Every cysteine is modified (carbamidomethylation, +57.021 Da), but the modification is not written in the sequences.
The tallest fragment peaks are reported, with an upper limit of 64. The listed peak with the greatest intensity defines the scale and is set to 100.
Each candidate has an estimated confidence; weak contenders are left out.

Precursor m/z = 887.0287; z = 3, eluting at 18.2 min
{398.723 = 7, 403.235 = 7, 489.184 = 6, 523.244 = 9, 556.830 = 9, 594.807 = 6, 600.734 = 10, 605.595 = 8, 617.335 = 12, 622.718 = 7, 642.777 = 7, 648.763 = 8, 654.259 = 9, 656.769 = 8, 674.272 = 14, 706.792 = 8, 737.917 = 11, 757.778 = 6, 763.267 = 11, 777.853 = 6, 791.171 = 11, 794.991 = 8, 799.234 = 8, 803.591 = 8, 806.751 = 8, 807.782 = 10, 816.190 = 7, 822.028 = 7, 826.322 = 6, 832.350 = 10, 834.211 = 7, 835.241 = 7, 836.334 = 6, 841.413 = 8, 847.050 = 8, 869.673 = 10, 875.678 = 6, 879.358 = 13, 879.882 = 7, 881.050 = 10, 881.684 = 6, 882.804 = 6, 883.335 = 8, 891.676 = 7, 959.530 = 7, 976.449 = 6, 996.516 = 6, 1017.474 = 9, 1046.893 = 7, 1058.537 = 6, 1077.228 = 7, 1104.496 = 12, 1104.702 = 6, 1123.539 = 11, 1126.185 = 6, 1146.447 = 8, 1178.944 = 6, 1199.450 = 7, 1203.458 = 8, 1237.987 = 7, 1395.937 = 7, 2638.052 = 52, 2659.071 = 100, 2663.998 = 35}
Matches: {"NASEDNHSENTLY(ph)SNDNGSNLQR": "90%"}
Mods: phosphorylation on Y13
Elemental formula: C101H156N35O48P
Precursor mass error: +2.4 ppm
Intensity explained: 10%
Cleavages seen: 6 of 22
From protein: Serum response factor-binding protein 1 (SRFBP1, Q8NEF9)
Protein positions: 138-160
Protein's organism: Homo sapiens
Precursor neutral mass: 2658.064 Da
Stretches of unproven order: N1-T11, N15-G18, S19-L21, Q22-R23
Peak identities: 674.272 is y11(2+), 1104.496 is y10, 617.335 is y5, 1017.474 is y9, 656.769 is b12(2+), 1199.450 is b11, 1178.944 is b21(2+)

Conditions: The analysed material came from Homo sapiens. The protease here was trypsin.